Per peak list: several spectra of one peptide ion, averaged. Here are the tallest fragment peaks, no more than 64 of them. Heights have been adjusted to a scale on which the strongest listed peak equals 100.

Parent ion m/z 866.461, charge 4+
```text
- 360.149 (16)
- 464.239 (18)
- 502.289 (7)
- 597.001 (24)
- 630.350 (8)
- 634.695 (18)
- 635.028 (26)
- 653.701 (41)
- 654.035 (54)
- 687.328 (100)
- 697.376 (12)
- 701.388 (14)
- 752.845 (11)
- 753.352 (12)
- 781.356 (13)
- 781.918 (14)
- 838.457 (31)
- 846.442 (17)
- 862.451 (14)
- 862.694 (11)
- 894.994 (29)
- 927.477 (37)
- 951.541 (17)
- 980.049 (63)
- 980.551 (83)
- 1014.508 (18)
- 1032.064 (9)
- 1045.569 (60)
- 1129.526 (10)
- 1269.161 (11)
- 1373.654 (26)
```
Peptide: HRPIGIGVQGLADTFILLGMPFDSPEAQQLNK
Probability: 90%
Theoretical neutral mass: 3461.8129 Da
Bond coverage: 12 of 31
Order not shown by the fragments: H1-F15, P21-F22, P25-E26, Q29-K32
Matched peaks:
```text
- 360.149 (16) = internal-PFD
- 464.239 (18) = y8++
- 502.289 (7) = y4
- 597.001 (24) = b17+++
- 630.350 (8) = y5
- 634.695 (18) = b18+++
- 635.028 (26) = b18+++ isotope
- 653.701 (41) = b19+++
- 654.035 (54) = b19+++ isotope
- 687.328 (100) = y12++
- 697.376 (12) = b20+++
- 701.388 (14) = y6
- 752.845 (11) = y13++
- 753.352 (12) = y13++ isotope
- 781.356 (13) = y14++
- 781.918 (14) = b15++
- 838.457 (31) = b16++
- 846.442 (17) = unknown
- 862.451 (14) = unknown
- 862.694 (11) = unknown
- 894.994 (29) = b17++
- 927.477 (37) = y8
- 951.541 (17) = b18++
- 980.049 (63) = b19++
- 980.551 (83) = b19++ isotope
- 1014.508 (18) = y9
- 1032.064 (9) = unknown
- 1045.569 (60) = b20++
- 1129.526 (10) = y10
- 1269.161 (11) = unknown
- 1373.654 (26) = y12
```

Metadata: The material is from Zea mays. Fragment ions were generated by CID.